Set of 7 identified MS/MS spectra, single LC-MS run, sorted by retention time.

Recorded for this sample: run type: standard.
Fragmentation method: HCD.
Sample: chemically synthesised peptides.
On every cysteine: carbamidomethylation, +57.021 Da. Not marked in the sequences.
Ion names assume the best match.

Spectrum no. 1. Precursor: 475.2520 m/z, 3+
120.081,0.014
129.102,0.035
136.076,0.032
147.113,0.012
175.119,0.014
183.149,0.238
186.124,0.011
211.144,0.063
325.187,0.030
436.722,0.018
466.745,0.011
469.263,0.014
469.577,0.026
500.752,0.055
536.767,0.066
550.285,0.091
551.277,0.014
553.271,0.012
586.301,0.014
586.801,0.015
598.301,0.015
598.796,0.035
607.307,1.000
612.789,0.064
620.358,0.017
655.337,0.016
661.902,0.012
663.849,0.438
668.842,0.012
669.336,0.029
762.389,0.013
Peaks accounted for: immonium F 120.081, immonium Y 136.076, y(1) 175.119, a(2) 183.149, b(2) 211.144, b(3) 325.187, y(7) 2+ 436.722, p-NH3 3+ 469.577, y(8) 2+ 500.752, y(9) 2+ 550.285, y(5) 553.271, y(10)-H2O 2+ 598.301, y(10)-NH3 2+ 598.796, y(10) 2+ 607.307, y(11)-NH3 2+ 655.337, y(11) 2+ 663.849
Candidate sequences:
  PINVQYRFGSSR - 99%

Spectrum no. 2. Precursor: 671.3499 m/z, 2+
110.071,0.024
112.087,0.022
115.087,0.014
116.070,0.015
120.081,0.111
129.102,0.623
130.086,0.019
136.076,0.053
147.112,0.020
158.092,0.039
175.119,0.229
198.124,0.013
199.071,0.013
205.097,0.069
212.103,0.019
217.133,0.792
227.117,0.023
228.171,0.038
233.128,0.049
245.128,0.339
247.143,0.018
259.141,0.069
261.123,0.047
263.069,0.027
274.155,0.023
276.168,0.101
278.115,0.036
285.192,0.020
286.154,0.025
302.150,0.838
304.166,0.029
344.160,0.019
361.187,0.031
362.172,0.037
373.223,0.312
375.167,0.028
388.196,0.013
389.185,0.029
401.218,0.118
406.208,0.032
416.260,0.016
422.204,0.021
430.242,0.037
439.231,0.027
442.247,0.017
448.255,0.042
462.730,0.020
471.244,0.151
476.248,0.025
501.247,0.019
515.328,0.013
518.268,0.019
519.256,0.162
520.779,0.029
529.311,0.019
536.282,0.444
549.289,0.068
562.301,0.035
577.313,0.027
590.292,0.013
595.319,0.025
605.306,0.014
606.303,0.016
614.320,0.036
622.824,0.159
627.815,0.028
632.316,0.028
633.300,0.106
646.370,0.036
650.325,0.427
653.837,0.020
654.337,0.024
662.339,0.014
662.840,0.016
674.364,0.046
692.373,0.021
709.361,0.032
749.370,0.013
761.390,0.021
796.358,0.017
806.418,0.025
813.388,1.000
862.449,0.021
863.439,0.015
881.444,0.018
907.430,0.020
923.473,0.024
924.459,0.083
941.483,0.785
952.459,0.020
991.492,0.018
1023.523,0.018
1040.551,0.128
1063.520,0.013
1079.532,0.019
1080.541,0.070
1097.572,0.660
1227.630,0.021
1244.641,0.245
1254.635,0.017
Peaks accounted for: immonium R-NH3 112.087, immonium F 120.081, immonium Y 136.076, y(1)-NH3 158.092, y(1) 175.119, internal FG 205.097, internal NP 212.103, a(2) 217.133, b(2)-H2O 227.117, internal VK 228.171, internal PY-CO 233.128, b(2) 245.128, y(2)-NH3 259.141, internal PY 261.123, a(3) 274.155, y(2) 276.168, internal YN 278.115, internal GVK 285.192, b(3) 302.150, internal FGV 304.166, internal PYT-H2O 344.160, internal PYT 362.172, a(4) 373.223, internal YNP 375.167, b(4) 401.218, internal KYN 406.208, y(3)-NH3 422.204, y(3) 439.231, internal GVKY 448.255, y(7)-NH3 2+ 462.730, y(7) 2+ 471.244, y(4)-H2O 518.268, y(4)-NH3 519.256, y(8) 2+ 520.779, b(5) 529.311, y(4) 536.282, y(9) 2+ 549.289, y(10) 2+ 622.824, y(5)-H2O 632.316, y(5)-NH3 633.300, y(5) 650.325, p-H2O 2+ 662.339, p-NH3 2+ 662.840, b(6)-H2O 674.364, b(6) 692.373, y(6)-NH3 796.358, b(7) 806.418, y(6) 813.388, y(7)-H2O 923.473, y(7)-NH3 924.459, y(7) 941.483, y(8)-NH3 1023.523, y(8) 1040.551, y(9)-NH3 1080.541, y(9) 1097.572, y(10) 1244.641
Candidate sequences:
  PFGVKYNPYTR - 99%

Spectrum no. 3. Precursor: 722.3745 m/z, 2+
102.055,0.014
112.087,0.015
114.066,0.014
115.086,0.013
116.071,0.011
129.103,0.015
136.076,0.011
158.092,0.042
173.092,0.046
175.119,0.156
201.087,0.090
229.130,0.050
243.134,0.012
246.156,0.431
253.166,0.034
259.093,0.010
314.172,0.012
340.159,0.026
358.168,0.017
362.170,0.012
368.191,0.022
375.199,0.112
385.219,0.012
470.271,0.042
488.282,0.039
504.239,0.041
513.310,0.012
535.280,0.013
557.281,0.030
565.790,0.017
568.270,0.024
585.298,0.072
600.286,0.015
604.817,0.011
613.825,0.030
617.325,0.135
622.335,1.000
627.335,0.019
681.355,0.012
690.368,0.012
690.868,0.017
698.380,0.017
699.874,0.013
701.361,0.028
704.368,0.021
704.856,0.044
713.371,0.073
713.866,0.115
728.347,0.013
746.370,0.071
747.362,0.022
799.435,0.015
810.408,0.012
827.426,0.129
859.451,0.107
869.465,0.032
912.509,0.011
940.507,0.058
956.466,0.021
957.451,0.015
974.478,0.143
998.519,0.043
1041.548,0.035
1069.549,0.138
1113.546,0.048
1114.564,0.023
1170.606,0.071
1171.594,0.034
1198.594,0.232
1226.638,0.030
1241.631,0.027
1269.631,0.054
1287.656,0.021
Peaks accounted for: immonium E 102.055, immonium R-NH3 112.087, y(1)-NH3 158.092, a(2) 173.092, y(1) 175.119, b(2) 201.087, y(2)-NH3 229.130, internal EL 243.134, y(2) 246.156, internal EE 259.093, b(3) 314.172, y(3)-NH3 358.168, y(3) 375.199, internal LRD 385.219, b(4) 470.271, y(4) 504.239, b(9) 2+ 535.280, y(9)-NH3 2+ 557.281, y(9) 2+ 565.790, b(5)-NH3 568.270, b(5) 585.298, y(10)-NH3 2+ 613.825, y(5) 617.325, y(10) 2+ 622.335, b(6)-NH3 681.355, b(6) 698.380, p-H2O 2+ 713.371, p-NH3 2+ 713.866, y(6) 746.370, a(7) 799.435, b(7) 827.426, y(7) 859.451, a(8) 912.509, b(8) 940.507, y(8)-H2O 956.466, y(8)-NH3 957.451, y(8) 974.478, b(9) 1069.549, y(9)-NH3 1113.546, a(10) 1170.606, b(10) 1198.594, y(10)-NH3 1226.638, a(11) 1241.631, b(11) 1269.631
Candidate sequences:
  AELRDLELEEAR - 99%

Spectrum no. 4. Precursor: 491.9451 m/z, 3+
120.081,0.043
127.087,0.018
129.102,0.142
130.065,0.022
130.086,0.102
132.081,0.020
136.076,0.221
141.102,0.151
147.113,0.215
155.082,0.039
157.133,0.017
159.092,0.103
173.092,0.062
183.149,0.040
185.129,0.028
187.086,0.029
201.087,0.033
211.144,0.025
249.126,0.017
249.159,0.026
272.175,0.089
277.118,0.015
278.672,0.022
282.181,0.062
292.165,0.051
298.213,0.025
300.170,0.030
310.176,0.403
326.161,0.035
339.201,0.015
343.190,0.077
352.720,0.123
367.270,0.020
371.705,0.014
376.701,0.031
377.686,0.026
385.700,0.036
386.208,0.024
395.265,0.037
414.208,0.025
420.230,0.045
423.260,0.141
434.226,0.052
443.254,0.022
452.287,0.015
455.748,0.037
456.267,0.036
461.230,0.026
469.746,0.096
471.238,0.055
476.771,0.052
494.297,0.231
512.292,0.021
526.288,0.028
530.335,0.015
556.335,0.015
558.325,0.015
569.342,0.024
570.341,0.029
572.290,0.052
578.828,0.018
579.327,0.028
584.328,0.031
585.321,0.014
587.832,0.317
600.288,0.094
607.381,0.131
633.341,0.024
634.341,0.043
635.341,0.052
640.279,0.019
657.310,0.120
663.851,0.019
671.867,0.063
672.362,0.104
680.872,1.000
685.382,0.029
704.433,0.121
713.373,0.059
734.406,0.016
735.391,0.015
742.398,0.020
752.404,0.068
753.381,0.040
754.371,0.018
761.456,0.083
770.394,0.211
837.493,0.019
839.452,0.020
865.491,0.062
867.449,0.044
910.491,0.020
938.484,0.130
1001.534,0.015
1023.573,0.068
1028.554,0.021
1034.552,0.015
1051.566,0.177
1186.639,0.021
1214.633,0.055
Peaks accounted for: internal GP-CO 127.087, y(1)-H2O 129.102, y(1)-NH3 130.086, immonium Y 136.076, y(1) 147.113, internal GP 155.082, internal LA-CO 157.133, immonium W 159.092, internal PL-CO 183.149, internal LA 185.129, internal PL 211.144, a(2) 272.175, internal PLA 282.181, y(2)-H2O 292.165, internal LAL 298.213, b(2) 300.170, y(2) 310.176, internal GPLA 339.201, internal WR 343.190, y(6) 2+ 352.720, b(6) 2+ 385.700, internal PLAL 395.265, internal RQE 414.208, y(3) 423.260, b(7) 2+ 434.226, b(3) 456.267, y(4) 494.297, b(9) 2+ 526.288, a(4) 556.335, internal PLALY 558.325, y(10)-H2O 2+ 578.828, b(4) 584.328, y(10) 2+ 587.832, internal WRQE 600.288, y(5) 607.381, y(11)-H2O 2+ 671.867, y(11)-NH3 2+ 672.362, y(11) 2+ 680.872, a(5) 685.382, y(6) 704.433, b(5) 713.373, a(6) 742.398, y(7) 761.456, b(6) 770.394, a(7) 839.452, b(7) 867.449, y(9)-NH3 1001.534, a(9) 1023.573, b(9) 1051.566
Candidate sequences:
  IWRQEGPLALYK - 99%

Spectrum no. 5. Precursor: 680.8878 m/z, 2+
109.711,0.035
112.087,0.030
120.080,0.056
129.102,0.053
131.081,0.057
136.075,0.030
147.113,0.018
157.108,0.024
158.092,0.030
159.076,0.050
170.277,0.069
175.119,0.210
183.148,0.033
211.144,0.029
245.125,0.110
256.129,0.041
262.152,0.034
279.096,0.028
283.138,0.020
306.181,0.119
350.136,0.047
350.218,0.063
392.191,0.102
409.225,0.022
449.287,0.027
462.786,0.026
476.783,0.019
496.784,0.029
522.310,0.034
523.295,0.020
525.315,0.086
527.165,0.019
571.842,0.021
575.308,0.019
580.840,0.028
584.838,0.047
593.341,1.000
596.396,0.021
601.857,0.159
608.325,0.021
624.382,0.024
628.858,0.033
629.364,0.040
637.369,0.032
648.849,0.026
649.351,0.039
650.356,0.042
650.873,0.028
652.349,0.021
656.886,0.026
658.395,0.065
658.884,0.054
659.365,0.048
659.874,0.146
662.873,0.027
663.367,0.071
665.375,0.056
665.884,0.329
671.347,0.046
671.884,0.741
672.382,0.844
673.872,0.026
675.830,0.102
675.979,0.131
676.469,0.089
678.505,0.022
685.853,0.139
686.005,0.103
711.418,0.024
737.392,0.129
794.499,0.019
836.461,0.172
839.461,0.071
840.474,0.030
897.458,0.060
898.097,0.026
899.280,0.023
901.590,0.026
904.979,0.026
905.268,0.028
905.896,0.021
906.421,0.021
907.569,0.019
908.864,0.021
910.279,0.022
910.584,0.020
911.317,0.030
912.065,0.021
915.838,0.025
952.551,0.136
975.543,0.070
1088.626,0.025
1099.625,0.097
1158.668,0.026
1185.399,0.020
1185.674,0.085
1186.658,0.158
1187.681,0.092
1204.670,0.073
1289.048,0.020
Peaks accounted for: immonium R-NH3 112.087, immonium F 120.080, a(2) 131.081, y(1)-H2O 157.108, y(1)-NH3 158.092, b(2) 159.076, y(1) 175.119, internal PL-CO 183.148, internal PL 211.144, y(2)-NH3 245.125, b(3) 256.129, y(2) 262.152, y(3)-NH3 392.191, y(3) 409.225, b(9) 2+ 476.783, y(8) 2+ 496.784, y(4) 522.310, b(5) 525.315, y(10)-NH3 2+ 593.341, y(10) 2+ 601.857, b(6) 624.382, y(11)-NH3 2+ 628.858, y(11)-NH3 2+ isotope 629.364, y(11) 2+ 637.369, y(5) 650.356, p-H2O 2+ 671.884, p-NH3 2+ 672.382, b(7) 711.418, y(6) 737.392, y(7) 836.461, b(8) 839.461, b(9) 952.551, y(8)-NH3 975.543, y(9)-NH3 1088.626, b(10) 1099.625, a(11) 1158.668, y(10)-NH3 1185.674, b(11) 1186.658
Candidate sequences:
  SAPLRVSQLFSR - 99%

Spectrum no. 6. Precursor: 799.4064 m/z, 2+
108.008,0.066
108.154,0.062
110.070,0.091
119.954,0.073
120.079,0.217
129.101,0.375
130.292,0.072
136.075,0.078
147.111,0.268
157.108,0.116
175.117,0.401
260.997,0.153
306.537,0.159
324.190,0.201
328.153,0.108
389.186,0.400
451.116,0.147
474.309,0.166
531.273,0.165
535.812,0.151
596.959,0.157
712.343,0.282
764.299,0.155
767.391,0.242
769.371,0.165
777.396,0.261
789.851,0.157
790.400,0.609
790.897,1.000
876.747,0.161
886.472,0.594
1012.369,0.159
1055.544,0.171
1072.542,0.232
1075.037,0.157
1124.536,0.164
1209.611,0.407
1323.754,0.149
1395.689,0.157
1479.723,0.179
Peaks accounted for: immonium H 110.070, y(1)-H2O 157.108, y(1) 175.117, y(4) 474.309, b(5) 712.343, p-H2O 2+ 790.400, p-NH3 2+ 790.897, y(7) 886.472, y(8)-NH3 1055.544, y(8) 1072.542, y(9) 1209.611
Candidate sequences:
  MTRHWPWEVSLR - 90%

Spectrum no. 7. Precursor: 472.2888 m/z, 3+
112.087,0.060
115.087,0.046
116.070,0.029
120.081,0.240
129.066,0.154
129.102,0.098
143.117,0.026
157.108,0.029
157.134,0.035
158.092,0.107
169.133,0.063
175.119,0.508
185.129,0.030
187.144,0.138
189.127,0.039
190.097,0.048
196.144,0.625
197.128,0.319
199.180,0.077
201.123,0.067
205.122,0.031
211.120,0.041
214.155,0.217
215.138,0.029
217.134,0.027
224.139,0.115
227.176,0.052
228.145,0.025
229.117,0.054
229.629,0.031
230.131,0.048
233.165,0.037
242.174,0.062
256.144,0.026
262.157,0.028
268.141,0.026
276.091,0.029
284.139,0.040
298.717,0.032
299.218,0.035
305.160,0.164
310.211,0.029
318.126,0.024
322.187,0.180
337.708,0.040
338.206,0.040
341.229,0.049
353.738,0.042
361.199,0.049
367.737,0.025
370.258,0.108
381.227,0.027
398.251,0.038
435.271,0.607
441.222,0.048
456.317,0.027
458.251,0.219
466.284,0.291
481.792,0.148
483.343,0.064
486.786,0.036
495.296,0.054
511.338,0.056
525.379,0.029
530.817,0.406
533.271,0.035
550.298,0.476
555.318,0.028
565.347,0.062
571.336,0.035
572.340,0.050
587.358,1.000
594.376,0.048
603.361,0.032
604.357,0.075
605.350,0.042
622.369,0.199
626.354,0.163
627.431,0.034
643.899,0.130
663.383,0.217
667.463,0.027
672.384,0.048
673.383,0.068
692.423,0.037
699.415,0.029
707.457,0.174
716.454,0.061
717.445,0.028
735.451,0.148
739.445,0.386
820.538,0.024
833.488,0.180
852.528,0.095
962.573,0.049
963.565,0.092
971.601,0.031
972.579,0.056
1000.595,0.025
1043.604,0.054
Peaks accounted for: immonium R-NH3 112.087, immonium F 120.081, y(1)-H2O 157.108, internal IA-CO 157.134, y(1)-NH3 158.092, y(1) 175.119, internal IA 185.129, internal II-CO 199.180, internal LD-CO 201.123, a(2) 214.155, b(2)-H2O 224.139, internal II 227.176, internal AR 228.145, internal LD 229.117, y(2)-NH3 305.160, y(2) 322.187, b(3)-NH3 338.206, internal IAR 341.229, b(7)-H2O 2+ 367.737, internal IARG 398.251, y(3) 435.271, p-H2O 3+ 466.284, b(9)-H2O 2+ 481.792, y(8)-NH3 2+ 486.786, y(8) 2+ 495.296, y(9) 2+ 530.817, y(4)-NH3 533.271, y(4) 550.298, b(5)-NH3 565.347, y(10) 2+ 587.358, b(6)-NH3 622.369, y(11) 2+ 643.899, y(5) 663.383, b(7)-NH3 735.451, y(7) 833.488, b(9)-H2O 962.573, b(9)-NH3 963.565, y(9)-NH3 1043.604
Candidate sequences:
  QIIARGLLDIFR - 99%